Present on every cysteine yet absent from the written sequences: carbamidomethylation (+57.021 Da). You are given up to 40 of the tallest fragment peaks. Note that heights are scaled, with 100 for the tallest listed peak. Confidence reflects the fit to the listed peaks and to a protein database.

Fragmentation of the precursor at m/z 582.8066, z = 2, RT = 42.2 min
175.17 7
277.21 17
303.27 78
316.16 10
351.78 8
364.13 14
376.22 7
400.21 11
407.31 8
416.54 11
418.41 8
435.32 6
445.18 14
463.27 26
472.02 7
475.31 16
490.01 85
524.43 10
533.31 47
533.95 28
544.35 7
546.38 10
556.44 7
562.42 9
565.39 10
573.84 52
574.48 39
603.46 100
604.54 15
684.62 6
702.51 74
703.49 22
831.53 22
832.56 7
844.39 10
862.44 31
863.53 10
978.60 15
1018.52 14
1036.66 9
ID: VSFEVGQDRK
Certainty: 99%
Calculated mass: 1163.5935 Da; Intensity explained: 82%; Bonds covered: 9 of 9; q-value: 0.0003; Neutral mass: 1163.599 Da
Fragment assignments:
mz,ion
303.27,y(2)
316.16,b(3)-H2O
351.78,y(6)++
400.21,y(3)-H2O
407.31,y(7)-H2O++
416.54,y(7)++
418.41,y(3)
435.32,a(4)
445.18,b(4)-H2O
463.27,b(4)
490.01,y(8)++
524.43,y(9)-H2O++
533.31,y(9)++
544.35,b(5)-H2O
546.38,y(4)
562.42,b(5)
573.84,precursor-H2O++
603.46,y(5)
604.54,y(5) M+1
684.62,y(6)-H2O
702.51,y(6)
703.49,y(6) M+1
831.53,y(7)
832.56,y(7) M+1
844.39,b(8)-H2O
862.44,b(8)
863.53,b(8) M+1
978.60,y(8)
1018.52,b(9)

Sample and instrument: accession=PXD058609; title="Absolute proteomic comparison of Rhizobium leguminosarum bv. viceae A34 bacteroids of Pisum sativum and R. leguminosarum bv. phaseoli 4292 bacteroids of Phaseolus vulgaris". Experimental condition: material: root nodule bacteroids. Protease for the digest: trypsin. MS2 spectra: CID, acquired on LTQ Orbitrap. Fragment masses are of low resolution, good to about 0.5 m/z.